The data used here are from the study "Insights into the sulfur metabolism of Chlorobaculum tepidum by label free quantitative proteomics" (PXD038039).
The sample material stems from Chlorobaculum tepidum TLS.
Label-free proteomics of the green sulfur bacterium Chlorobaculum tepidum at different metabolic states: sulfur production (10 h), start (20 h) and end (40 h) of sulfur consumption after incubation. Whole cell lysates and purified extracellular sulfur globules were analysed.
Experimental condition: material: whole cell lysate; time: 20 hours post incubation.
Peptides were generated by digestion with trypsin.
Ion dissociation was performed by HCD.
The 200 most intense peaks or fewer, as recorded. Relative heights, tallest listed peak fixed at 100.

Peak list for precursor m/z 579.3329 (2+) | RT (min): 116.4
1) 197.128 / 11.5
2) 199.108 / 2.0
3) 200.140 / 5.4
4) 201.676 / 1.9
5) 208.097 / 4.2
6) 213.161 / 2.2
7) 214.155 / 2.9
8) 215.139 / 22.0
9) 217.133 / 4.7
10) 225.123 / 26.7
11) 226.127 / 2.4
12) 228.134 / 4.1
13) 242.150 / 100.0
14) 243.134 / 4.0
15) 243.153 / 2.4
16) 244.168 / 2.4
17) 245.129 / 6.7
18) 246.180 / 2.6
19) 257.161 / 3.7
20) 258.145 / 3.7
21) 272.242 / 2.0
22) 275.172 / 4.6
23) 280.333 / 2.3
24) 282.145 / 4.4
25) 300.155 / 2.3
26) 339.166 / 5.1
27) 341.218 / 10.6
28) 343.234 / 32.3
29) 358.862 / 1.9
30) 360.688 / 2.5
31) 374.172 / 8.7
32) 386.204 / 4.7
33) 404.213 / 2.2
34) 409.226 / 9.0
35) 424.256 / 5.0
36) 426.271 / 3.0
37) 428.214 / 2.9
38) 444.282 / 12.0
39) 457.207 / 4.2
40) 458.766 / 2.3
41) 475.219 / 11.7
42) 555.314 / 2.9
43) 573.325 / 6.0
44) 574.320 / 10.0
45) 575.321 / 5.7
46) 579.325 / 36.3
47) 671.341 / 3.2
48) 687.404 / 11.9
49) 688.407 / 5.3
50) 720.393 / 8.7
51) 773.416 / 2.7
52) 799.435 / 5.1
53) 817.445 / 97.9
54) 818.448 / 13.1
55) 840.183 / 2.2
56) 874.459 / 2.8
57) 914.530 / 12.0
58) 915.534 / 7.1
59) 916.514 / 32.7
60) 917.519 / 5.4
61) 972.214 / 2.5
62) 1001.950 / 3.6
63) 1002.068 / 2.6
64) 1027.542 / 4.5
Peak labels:
- internal VP, 197.128
- internal TP, 199.108
- internal QV-CO, 200.140
- a2, 214.155
- internal PF-CO, 217.133
- b2-NH3, 225.123
- b2-NH3 iso1, 226.127
- internal QV, 228.134
- b2, 242.150
- b2 iso1, 243.153
- internal PF, 245.129
- y2, 246.180
- b3, 341.218
- y3, 343.234
- internal PFE, 374.172
- y7 2+, 409.226
- y4-H2O, 426.271
- y4, 444.282
- y8 2+, 458.766
- internal PFET, 475.219
- y5-H2O, 555.314
- y5, 573.325
- internal PFETPV, 671.341
- y6, 720.393
- y7-H2O, 799.435
- y7, 817.445
- y7 iso1, 818.448
- y8, 916.514
- y8 iso1, 917.519
- y9-NH3, 1027.542
Peptide call: LQVPFETPVK (very high)
Molecular formula: C55H88N12O15 | Precursor mass error: +1.8 ppm | Explained intensity: 70% | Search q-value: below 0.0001 | Species: Chlorobaculum tepidum | Measured neutral mass: 1156.651 Da
Apparently also in the isolation window: EIGGILGLEQK/2 at m/z 578.83, with b2 243.134, y2 275.172, b3 300.155, y3 404.213, y5 574.320, y6 687.404, y9 914.530